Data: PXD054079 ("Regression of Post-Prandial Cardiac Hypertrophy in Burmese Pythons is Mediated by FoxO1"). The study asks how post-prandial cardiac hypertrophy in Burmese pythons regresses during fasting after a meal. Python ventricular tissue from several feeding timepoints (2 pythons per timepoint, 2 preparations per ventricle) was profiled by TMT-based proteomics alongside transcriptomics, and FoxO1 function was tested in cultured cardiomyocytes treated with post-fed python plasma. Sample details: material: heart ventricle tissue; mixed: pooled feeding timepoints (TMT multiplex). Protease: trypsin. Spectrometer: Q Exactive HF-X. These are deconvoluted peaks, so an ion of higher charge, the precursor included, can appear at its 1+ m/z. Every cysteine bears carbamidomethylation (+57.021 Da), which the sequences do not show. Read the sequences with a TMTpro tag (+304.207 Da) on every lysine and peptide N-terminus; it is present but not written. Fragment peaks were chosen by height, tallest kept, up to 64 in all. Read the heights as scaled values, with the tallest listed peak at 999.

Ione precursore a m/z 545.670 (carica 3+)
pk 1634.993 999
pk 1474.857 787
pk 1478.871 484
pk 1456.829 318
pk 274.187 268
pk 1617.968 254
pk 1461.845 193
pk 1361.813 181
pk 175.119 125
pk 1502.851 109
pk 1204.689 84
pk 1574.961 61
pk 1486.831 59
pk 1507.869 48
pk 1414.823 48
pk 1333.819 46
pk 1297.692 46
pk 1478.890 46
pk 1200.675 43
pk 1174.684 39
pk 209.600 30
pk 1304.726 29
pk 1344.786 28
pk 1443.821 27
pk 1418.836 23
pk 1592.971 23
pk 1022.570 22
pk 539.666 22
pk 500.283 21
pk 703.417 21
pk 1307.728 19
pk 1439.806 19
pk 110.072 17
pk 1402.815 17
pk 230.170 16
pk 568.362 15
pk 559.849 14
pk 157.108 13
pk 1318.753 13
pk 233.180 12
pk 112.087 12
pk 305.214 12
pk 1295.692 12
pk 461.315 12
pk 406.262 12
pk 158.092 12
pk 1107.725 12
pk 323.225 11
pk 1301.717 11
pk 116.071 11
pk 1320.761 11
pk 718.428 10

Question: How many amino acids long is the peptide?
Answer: 8 residues long.

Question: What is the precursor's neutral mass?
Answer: 1633.988 Da. Working: subtract the proton mass 1.00728 from the m/z, then multiply by 3.

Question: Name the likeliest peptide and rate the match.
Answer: RNQKPEVR
ID confidence: near certain
Competing matches: none

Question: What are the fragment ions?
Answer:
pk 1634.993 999 [precursor]
pk 1474.857 787 [?]
pk 1478.871 484 [?]
pk 1456.829 318 [?]
pk 274.187 268 [y2]
pk 1617.968 254 [?]
pk 1461.845 193 [?]
pk 1361.813 181 [b6]
pk 175.119 125 [y1]
pk 1502.851 109 [?]
pk 1204.689 84 [?]
pk 1574.961 61 [?]
pk 1486.831 59 [?]
pk 1507.869 48 [?]
pk 1414.823 48 [?]
pk 1333.819 46 [a6]
pk 1297.692 46 [?]
pk 1478.890 46 [?]
pk 1200.675 43 [?]
pk 1174.684 39 [y7]
pk 209.600 30 [?]
pk 1304.726 29 [?]
pk 1344.786 28 [b6-NH3]
pk 1443.821 27 [?]
pk 1418.836 23 [?]
pk 1592.971 23 [?]
pk 1022.570 22 [?]
pk 539.666 22 [precursor-H2O^3]
pk 500.283 21 [y4]
pk 703.417 21 [b3]
pk 1307.728 19 [?]
pk 1439.806 19 [?]
pk 110.072 17 [?]
pk 1402.815 17 [?]
pk 230.170 16 [?]
pk 568.362 15 [b4^2]
pk 559.849 14 [b4-NH3^2]
pk 157.108 13 [y1-H2O]
pk 1318.753 13 [?]
pk 233.180 12 [?]
pk 112.087 12 [imm(R-NH3)]
pk 305.214 12 [tag ion]
pk 1295.692 12 [?]
pk 461.315 12 [b1]
pk 406.262 12 [?]
pk 158.092 12 [y1-NH3]
pk 1107.725 12 [?]
pk 323.225 11 [?]
pk 1301.717 11 [?]
pk 116.071 11 [?]
pk 1320.761 11 [?]
pk 718.428 10 [?]

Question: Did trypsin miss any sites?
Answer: 1, namely after R1.